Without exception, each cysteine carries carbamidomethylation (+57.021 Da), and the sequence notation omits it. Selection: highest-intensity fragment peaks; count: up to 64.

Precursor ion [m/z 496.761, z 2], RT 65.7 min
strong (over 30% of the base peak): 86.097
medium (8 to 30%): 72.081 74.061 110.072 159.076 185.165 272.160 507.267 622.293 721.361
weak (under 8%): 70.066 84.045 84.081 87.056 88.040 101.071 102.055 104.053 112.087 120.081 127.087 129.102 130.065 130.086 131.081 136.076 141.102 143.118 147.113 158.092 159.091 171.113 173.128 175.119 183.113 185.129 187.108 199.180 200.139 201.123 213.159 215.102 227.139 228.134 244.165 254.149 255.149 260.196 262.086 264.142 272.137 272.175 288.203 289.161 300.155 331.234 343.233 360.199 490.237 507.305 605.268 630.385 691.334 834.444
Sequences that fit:
1. TGLVDFANR (prob. 0.99)
Modifications: none
Theoretical neutral mass: 991.5087 Da
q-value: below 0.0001
Protein: Bifunctional purine biosynthesis protein ATIC (atic, A0A8C4HZM3)
Location: 19-27
Organism: Dicentrarchus labrax
Measured neutral mass: 991.507 Da
Residues the ladder does not order: T1-G2
Peak labels:
72.08 Imm-V
74.06 a1
86.10 Imm-L/I
87.06 Imm-N
88.04 Imm-D
112.09 Imm-R-NH3
120.08 Imm-F
131.08 a2
143.12 GL-CO internal
158.09 y1-NH3
159.08 b2
171.11 GL internal
175.12 y1
185.17 LV-CO internal
187.11 VD-CO internal
213.16 LV internal
215.10 VD internal
244.17 a3
254.15 b3-H2O
272.14 y2-NH3
272.16 b3
289.16 y2
360.20 y3
490.24 y4-NH3
507.27 y4
605.27 y5-NH3
622.29 y5
721.36 y6
834.44 y7

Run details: The material is from Dicentrarchus labrax. Sample conditions: material: liver; time: 85 days of feeding. Proteolysis was carried out with trypsin. Spectra were acquired on Q Exactive.